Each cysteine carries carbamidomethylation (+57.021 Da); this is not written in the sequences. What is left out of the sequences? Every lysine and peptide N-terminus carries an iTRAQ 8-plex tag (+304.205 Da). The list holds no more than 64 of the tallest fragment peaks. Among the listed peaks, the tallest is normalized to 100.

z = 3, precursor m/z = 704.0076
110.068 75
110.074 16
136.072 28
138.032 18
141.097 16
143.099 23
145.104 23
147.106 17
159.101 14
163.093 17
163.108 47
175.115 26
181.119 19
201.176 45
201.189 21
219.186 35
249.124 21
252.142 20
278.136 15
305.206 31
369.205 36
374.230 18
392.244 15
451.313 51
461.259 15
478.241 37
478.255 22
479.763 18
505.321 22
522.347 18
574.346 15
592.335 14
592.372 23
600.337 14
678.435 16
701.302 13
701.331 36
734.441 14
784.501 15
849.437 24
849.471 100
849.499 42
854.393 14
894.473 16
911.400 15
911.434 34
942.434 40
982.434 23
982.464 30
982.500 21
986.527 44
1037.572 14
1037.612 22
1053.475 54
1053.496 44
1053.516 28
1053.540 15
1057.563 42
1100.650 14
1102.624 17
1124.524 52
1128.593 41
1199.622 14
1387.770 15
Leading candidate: SSLAADHAAAGNFDTAMR (firm)
Modifications: only the fixed ones
Molecular formula: C81[13C]7H140N27[15N]O30S
Theoretical neutral mass: 2109.0216 Da
Precursor error: -9.8 ppm
Bond coverage: 11 of 17
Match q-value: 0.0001
Fragment annotation: b6 = 849.471; y10 = 1053.475; y11 = 1124.524; b7 = 986.527; b8 = 1057.563; b9 = 1128.593; y4 = 478.241; y1 = 175.115; y9 = 982.434; b3 = 592.372; b3-H2O = 574.346; b2-H2O = 461.259; y8 = 911.400; b1 = 392.244; y7 = 854.393; b5 = 734.441; b10 = 1199.622

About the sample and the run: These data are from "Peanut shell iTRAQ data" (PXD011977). Sample organism: Arachis hypogaea. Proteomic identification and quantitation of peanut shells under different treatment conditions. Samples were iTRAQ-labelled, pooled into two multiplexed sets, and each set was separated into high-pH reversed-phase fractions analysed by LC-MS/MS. The proteins underwent trypsin digestion. The instrument used was TripleTOF 5600.